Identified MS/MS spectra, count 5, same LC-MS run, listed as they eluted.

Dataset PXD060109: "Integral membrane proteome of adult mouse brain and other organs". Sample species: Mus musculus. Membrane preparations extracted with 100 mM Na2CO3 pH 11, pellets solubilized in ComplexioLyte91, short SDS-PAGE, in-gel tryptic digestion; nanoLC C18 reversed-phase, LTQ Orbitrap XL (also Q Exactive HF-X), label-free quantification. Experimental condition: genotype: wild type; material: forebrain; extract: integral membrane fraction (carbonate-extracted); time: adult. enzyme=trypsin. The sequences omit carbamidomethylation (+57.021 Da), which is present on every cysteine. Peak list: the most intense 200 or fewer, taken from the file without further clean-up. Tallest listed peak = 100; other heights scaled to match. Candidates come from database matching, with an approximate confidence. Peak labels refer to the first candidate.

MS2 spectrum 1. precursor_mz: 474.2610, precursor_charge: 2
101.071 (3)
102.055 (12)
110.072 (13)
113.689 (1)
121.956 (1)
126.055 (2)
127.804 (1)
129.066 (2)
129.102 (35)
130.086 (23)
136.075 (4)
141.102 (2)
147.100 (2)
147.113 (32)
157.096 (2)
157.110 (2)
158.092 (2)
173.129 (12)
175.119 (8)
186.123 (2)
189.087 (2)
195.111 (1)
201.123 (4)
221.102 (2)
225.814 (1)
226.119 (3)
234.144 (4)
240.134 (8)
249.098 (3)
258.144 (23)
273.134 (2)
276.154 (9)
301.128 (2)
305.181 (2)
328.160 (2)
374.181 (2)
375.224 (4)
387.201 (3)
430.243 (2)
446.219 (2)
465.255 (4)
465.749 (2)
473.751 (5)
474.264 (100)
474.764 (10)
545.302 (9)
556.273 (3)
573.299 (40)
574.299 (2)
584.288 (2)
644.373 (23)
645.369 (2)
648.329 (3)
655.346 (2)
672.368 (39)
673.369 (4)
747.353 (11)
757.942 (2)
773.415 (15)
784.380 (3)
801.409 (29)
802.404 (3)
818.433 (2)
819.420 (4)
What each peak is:
147.113  y1 +K
276.154  y2 +E
375.224  y3 +V
387.201  b3 +RTE
573.299  b5 +SV
672.368  b6 +V
801.409  b7 +E
129.102  y1-18
130.086  y1-17
258.144  y2-18
556.273  b5-17
655.346  b6-17
784.380  b7-17
545.302  a5
644.373  a6
773.415  a7
465.255  prec-18(2+)
465.749  prec-17(2+)
474.264  prec(2+)
102.055  imm. E
474.764  prec(2+) iso1
574.299  b5 iso1
673.369  b6 iso1
What it could be:
#1 RTESVVEK (fairly confident)

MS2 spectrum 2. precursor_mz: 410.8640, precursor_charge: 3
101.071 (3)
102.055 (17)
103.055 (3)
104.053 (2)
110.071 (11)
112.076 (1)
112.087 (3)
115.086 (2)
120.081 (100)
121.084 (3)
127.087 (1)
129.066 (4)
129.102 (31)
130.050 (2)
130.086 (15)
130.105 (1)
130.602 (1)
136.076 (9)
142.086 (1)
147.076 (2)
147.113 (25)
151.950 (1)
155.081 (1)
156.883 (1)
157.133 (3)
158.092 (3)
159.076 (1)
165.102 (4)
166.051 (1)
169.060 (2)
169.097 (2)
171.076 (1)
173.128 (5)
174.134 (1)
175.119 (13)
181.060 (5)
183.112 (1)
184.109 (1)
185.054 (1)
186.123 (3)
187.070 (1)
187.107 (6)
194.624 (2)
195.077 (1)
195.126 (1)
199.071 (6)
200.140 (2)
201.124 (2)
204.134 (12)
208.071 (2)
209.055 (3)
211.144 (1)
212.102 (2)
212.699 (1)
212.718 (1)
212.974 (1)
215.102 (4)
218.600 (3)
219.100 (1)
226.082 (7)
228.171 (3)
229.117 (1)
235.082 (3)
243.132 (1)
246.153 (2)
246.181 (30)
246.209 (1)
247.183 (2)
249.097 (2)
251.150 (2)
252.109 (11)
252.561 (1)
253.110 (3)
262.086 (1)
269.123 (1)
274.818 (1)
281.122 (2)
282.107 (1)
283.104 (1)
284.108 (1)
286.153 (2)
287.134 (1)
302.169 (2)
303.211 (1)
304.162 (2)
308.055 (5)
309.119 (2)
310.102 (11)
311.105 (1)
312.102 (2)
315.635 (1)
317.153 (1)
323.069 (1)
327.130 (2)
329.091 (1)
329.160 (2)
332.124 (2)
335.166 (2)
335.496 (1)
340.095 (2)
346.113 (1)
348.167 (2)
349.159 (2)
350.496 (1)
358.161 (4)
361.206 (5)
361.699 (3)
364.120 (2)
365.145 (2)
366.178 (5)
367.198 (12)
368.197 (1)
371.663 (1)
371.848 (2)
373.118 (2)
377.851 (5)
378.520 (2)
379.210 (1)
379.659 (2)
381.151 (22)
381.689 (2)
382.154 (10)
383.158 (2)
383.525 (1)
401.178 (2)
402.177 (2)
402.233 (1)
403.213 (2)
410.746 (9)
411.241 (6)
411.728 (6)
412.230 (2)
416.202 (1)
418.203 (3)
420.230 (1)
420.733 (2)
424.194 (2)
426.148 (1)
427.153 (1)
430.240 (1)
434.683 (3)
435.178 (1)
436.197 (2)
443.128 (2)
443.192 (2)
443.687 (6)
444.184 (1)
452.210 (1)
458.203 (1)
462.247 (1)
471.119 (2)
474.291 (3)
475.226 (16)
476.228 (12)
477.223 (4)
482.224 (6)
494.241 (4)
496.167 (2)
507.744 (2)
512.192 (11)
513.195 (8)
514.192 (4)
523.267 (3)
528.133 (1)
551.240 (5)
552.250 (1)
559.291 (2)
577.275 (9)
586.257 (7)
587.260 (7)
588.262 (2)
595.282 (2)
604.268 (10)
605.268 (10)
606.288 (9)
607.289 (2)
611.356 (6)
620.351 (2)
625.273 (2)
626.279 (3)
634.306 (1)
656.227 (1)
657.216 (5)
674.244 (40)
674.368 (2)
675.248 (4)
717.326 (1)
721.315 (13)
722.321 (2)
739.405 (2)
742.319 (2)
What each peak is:
147.113  y1 +K
246.181  y2 +V
361.206  y3 +D
474.291  y4 +L
611.356  y5 +H
739.405  y6 +Q
420.733  y7(2+) +T
494.241  y8(2+) +M[Oxidation]
129.102  y1-18
130.086  y1-17
228.171  y2-18
361.699  y6-17(2+)
462.247  y8-64(2+)
226.082  b2-18
327.130  b3-64
373.118  b3-18
102.055  a1
101.071  imm. Q
104.053  imm. M
110.071  imm. H
130.105  y1-18 iso1
247.183  y2 iso1
What it could be:
#1 ENM[Oxidation]TQHLDVK (confident)

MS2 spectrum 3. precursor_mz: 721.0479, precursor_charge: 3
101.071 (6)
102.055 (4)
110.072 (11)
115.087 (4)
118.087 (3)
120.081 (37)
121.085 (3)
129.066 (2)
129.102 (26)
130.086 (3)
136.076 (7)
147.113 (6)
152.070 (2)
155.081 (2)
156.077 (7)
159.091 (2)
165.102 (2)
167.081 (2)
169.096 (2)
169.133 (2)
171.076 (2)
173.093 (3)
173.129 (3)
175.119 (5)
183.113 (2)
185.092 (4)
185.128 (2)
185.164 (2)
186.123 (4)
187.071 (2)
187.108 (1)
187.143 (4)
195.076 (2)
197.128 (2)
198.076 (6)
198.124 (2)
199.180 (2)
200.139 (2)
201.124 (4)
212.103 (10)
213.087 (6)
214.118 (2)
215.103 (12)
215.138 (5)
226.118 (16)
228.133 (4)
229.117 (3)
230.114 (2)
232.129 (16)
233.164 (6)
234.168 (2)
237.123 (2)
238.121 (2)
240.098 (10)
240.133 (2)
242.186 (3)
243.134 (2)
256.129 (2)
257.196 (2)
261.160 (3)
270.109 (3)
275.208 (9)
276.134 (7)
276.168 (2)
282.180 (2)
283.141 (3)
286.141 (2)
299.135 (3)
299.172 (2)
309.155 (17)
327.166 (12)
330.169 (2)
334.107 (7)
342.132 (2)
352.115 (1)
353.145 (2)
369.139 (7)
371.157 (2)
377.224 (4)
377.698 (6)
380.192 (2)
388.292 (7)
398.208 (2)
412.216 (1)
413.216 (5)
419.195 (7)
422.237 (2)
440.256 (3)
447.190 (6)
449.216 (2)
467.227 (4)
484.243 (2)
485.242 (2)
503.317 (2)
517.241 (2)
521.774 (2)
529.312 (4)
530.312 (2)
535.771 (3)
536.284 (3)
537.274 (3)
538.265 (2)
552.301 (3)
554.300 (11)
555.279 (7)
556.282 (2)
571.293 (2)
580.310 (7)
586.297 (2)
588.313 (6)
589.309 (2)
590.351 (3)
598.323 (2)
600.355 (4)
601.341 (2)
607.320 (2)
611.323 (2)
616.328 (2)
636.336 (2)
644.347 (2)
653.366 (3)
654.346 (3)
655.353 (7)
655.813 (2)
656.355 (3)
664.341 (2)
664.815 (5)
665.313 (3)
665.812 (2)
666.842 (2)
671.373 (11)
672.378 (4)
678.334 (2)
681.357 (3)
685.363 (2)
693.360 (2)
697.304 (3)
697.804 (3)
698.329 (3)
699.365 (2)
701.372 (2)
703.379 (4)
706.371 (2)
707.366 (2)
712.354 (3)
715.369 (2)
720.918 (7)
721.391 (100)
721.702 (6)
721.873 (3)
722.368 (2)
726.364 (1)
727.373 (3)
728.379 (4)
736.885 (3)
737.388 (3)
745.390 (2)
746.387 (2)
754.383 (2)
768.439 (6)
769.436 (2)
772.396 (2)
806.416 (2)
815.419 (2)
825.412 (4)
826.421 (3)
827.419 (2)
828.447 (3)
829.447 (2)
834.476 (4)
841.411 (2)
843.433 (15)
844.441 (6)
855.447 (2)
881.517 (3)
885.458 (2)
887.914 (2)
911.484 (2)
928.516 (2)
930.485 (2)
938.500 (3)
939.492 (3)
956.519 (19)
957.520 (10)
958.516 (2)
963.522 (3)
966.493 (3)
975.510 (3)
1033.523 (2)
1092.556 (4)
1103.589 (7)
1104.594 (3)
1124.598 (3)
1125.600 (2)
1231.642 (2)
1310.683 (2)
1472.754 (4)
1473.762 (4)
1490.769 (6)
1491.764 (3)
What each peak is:
118.087  y1 +V
232.129  y2 +N
671.373  y6
930.485  y9 +TSA
276.168  b2 +KF
377.224  b3 +T
588.313  b5 +PN
685.363  b6 +P
772.396  b7 +S
843.433  b8 +A
956.519  b9 +I
1103.589  b10 +F
552.301  b10(2+)
1231.642  b11 +Q
616.328  b11(2+)
1490.769  b14 +TSA
214.118  y2-18
215.103  y2-17
653.366  y6-18
654.346  y6-17
571.293  b5-17
754.383  b7-18
377.698  b7-18(2+)
413.216  b8-18(2+)
938.500  b9-18
607.320  b11-18(2+)
1472.754  b14-18
736.885  b14-18(2+)
715.369  prec-17(3+)
238.121  internal PSA-18
256.129  internal PSA
299.135  internal NPS
309.155  internal PNP
327.166  internal PQT
467.227  internal PNPSA
580.310  internal PNPSAI
101.071  imm. Q
120.081  imm. F
121.085  imm. F iso1
672.378  y6 iso1
737.388  b14-18(2+) iso1
844.441  b8 iso1
957.520  b9 iso1
958.516  b9 iso2
1104.594  b10 iso1
1473.762  b14-18 iso1
1491.764  b14 iso1
What it could be:
#1 KFTPNPSAIFQTSAPQTLNV (fairly confident)

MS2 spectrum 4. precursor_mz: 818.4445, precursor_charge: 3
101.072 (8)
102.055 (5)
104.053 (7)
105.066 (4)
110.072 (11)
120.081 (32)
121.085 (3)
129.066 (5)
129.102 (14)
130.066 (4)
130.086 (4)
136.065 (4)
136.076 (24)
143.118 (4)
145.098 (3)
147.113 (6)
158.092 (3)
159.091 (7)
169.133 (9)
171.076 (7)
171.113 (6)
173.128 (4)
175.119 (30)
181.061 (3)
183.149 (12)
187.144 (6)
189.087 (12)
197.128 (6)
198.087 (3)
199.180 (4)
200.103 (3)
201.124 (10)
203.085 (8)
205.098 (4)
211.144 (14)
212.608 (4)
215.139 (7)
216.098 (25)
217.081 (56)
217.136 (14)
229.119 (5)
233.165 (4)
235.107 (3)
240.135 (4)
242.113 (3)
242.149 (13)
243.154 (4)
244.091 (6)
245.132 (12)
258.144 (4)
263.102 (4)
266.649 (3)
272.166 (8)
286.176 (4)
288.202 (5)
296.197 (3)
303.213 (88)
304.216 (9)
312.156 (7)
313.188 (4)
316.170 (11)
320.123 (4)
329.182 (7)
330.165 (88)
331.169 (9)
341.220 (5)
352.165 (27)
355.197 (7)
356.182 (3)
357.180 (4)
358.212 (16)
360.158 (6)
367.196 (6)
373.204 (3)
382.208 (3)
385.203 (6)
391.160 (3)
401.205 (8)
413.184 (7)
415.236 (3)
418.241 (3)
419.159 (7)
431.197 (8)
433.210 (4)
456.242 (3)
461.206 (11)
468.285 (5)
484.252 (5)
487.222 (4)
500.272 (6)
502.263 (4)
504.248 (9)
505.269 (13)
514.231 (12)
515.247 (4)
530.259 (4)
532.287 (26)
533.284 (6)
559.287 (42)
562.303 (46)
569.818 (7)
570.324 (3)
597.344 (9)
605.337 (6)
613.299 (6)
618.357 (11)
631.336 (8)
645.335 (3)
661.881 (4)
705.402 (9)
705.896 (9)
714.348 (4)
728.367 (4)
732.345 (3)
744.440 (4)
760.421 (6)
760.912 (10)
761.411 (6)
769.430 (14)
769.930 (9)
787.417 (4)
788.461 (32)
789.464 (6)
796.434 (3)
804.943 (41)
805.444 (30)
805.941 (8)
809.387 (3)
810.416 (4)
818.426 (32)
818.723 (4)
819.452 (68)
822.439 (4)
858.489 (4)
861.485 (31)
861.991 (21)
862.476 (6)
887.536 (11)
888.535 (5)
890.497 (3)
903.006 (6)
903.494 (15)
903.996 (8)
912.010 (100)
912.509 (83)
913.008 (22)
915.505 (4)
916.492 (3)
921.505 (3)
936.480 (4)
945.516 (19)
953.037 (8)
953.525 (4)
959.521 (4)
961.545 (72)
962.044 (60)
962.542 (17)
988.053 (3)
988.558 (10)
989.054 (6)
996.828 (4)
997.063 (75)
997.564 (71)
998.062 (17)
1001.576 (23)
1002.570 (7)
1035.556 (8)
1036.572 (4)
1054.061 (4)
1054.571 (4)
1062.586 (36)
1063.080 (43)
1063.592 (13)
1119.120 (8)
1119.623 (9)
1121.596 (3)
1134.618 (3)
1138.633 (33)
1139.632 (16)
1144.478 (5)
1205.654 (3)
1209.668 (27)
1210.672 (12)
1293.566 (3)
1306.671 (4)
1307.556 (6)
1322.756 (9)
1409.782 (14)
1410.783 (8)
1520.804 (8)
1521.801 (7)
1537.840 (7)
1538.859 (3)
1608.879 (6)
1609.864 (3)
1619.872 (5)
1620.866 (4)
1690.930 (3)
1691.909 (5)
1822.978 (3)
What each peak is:
175.119  y1 +R
303.213  y2 +K
418.241  y3 +D
505.269  y4 +S
618.357  y5 +I
788.461  y7 +GI
887.536  y8 +V
1001.576  y9 +N
1138.633  y10 +H
569.818  y10(2+)
1209.668  y11 +A
605.337  y11(2+)
1322.756  y12 +L
661.881  y12(2+)
1409.782  y13 +S
705.402  y13(2+)
1537.840  y14 +Q
769.430  y14(2+)
1608.879  y15 +A
804.943  y15(2+)
861.485  y16(2+) +L
912.010  y17(2+) +T
961.545  y18(2+) +V
997.063  y19(2+) +A
1062.586  y20(2+) +M
1119.120  y21(2+) +L
217.081  b2 +TD
330.165  b3 +L
461.206  b4 +M
158.092  y1-17
1121.596  y10-17
1520.804  y14-17
760.421  y14-18(2+)
760.912  y14-17(2+)
796.434  y15-17(2+)
903.006  y17-18(2+)
903.494  y17-17(2+)
953.037  y18-17(2+)
988.053  y19-18(2+)
988.558  y19-17(2+)
1054.061  y20-17(2+)
312.156  b3-18
514.231  b5-18
613.299  b6-18
714.348  b7-18
189.087  a2
433.210  a4
143.118  internal AV-28
171.113  internal AV
173.128  internal VT-28
187.144  internal TL-28
197.128  internal TL-18
198.087  internal QS-18
200.103  internal AQ
201.124  internal VT
203.085  internal MA
215.139  internal TL
216.098  internal QS
217.136  internal LM-28
229.119  internal DL
245.132  internal LM
286.176  internal TLA
313.188  internal LAQ
316.170  internal LMA
329.182  internal QSL
360.158  internal DLM
415.236  internal LMAV
431.197  internal DLMA
101.072  imm. Q
104.053  imm. M
110.072  imm. H
304.216  y2 iso1
331.169  b3 iso1
570.324  y10(2+) iso1
761.411  y14-17(2+) iso1
769.930  y14(2+) iso1
789.464  y7 iso1
805.444  y15(2+) iso1
805.941  y15(2+) iso2
861.991  y16(2+) iso1
888.535  y8 iso1
903.996  y17-17(2+) iso1
912.509  y17(2+) iso1
913.008  y17(2+) iso2
962.044  y18(2+) iso1
962.542  y18(2+) iso2
989.054  y19-17(2+) iso1
997.564  y19(2+) iso1
998.062  y19(2+) iso2
1002.570  y9 iso1
1054.571  y20-17(2+) iso1
1063.080  y20(2+) iso1
1119.623  y21(2+) iso1
1139.632  y10 iso1
1210.672  y11 iso1
1410.783  y13 iso1
1521.801  y14-17 iso1
What it could be:
#1 TDLMAVTLAQSLAHNVGIISDKR (confident)

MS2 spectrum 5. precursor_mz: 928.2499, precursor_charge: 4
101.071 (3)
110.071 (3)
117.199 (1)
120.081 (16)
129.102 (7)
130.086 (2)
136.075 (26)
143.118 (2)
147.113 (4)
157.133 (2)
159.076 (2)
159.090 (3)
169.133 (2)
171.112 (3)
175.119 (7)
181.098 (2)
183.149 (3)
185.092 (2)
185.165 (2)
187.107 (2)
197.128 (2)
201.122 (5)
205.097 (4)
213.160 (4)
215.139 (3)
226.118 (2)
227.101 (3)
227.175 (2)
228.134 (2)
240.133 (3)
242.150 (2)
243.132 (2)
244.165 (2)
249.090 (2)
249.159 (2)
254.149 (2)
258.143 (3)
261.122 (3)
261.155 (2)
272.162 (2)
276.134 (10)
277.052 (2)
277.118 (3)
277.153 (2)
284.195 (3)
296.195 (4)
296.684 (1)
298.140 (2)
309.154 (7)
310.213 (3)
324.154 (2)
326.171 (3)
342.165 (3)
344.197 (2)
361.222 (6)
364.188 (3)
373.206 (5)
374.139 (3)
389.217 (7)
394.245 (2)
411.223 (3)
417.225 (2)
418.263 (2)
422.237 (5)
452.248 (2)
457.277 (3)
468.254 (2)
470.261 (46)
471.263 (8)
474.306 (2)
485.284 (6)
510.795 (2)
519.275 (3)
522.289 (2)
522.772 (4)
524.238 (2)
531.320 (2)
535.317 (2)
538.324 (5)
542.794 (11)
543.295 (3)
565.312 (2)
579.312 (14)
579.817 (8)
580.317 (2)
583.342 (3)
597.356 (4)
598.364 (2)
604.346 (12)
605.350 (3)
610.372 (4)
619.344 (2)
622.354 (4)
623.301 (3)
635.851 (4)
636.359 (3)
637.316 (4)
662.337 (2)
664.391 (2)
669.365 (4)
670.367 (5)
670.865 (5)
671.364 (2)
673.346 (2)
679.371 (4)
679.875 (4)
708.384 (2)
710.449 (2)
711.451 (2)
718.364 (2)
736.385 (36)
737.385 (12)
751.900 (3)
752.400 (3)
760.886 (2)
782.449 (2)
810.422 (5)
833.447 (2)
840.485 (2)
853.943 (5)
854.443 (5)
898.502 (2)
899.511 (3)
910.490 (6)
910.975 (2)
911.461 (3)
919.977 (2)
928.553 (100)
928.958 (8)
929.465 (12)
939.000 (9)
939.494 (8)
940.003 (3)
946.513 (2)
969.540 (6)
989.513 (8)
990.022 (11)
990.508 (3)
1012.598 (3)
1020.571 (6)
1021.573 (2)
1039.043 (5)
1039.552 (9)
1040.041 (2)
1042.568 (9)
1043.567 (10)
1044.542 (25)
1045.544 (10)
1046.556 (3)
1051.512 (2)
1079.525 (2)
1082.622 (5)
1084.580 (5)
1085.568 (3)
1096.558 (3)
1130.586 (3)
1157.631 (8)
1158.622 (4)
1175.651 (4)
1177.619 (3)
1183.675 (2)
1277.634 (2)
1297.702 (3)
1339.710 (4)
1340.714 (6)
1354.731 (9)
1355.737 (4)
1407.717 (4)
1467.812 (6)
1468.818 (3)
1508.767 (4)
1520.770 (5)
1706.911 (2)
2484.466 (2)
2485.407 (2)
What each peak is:
147.113  y1 +K
373.206  y3 +PE
187.107  y3(2+)
470.261  y4 +P
583.342  y5 +L
1012.598  y9
1175.651  y10 +Y
760.886  y13(2+) +NCA
810.422  y14(2+) +V
853.943  y15(2+) +S
910.490  y16(2+) +I
939.000  y17(2+) +G
989.513  y18(2+) +T
1039.043  y19(2+) +V
197.128  b2 +VP
326.171  b3 +E
623.301  b6 +PEA
736.385  b7 +I
833.447  b8 +P
1044.542  b10 +PN
1157.631  b11 +I
1520.770  b14 +LSY
129.102  y1-18
130.086  y1-17
258.143  y2-18
452.248  y4-18
751.900  y13-18(2+)
718.364  b7-18
1339.710  b13-18
1340.714  b13-17
169.133  a2
254.149  internal TGI-18
272.162  internal TGI
298.140  internal PEA
309.154  internal PPN
324.154  internal PEP
364.188  internal LSY
411.223  internal PEAI
422.237  internal IPPN
622.354  internal PPNILS
637.316  internal PEPEAI
136.075  imm. Y
471.263  y4 iso1
737.385  b7 iso1
752.400  y13-18(2+) iso1
854.443  y15(2+) iso1
939.494  y17(2+) iso1
940.003  y17(2+) iso2
990.022  y18(2+) iso1
1039.552  y19(2+) iso1
1045.544  b10 iso1
1046.556  b10 iso2
What it could be:
#1 VPEPEAIPPNILSYLVTGISVNCAYTSKILPPEK (confident)